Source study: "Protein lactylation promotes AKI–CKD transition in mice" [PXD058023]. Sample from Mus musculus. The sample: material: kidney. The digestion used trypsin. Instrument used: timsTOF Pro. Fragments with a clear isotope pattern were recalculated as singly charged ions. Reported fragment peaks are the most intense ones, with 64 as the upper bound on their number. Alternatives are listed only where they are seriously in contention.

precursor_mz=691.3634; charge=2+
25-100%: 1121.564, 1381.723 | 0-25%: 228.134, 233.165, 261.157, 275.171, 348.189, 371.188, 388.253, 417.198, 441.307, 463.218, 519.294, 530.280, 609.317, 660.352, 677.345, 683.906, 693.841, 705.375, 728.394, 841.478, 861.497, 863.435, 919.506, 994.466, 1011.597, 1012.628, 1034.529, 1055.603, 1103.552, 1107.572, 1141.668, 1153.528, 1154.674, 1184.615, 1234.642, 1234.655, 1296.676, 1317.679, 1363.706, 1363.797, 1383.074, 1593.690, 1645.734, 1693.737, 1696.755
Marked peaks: 233.165 a2, 261.157 b2, 275.171 y2, 348.189 b3, 388.253 y3, 417.198 int. SDK[hydroxyisobutyryl], 463.218 b4, 519.294 y4, 530.280 int. LSDK[hydroxyisobutyryl], 609.317 y9-17(2+), 677.345 b5, 705.375 y5, 863.435 b6, 919.506 y6, 994.466 b7, 1034.529 y7, 1103.552 y8-18, 1121.564 y8, 1234.655 y9, 1381.723 prec
Suggested sequence: FLSDK[hydroxyisobutyryl]WMLQK (prob. 90%)
Elemental formula: C65H100N14O17S
Calculated monoisotopic mass: 1380.7112 Da
Error: +0.8 ppm
Bonds covered: 8 of 9
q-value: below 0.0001
From protein: Cystathionine beta-synthase (Cbs, Q91WT9)
Observed mass: 1380.712 Da